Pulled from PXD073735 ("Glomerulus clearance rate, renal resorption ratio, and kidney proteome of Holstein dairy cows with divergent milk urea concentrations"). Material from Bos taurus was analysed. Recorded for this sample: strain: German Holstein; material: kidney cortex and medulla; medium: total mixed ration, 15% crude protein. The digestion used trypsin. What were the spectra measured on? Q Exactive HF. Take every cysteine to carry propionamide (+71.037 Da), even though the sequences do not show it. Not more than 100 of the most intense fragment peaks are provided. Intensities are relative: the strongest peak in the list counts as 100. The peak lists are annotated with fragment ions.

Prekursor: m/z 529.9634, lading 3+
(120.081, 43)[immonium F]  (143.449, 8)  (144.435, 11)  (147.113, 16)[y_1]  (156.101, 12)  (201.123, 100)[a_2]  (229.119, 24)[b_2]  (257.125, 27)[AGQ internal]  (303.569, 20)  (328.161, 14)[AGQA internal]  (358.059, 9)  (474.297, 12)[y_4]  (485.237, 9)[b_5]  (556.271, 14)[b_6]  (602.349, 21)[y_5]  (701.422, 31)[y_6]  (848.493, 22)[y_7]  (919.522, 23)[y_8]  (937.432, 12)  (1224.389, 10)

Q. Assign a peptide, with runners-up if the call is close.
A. DIAGQALAFVQDLVK (0.99)

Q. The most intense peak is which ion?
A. Assignment for m/z 201.123: a_2, i.e. the first 2 residues (DI), charge 1+, minus CO.

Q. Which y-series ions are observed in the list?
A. y1, y4, y5, y6, y7 and y8.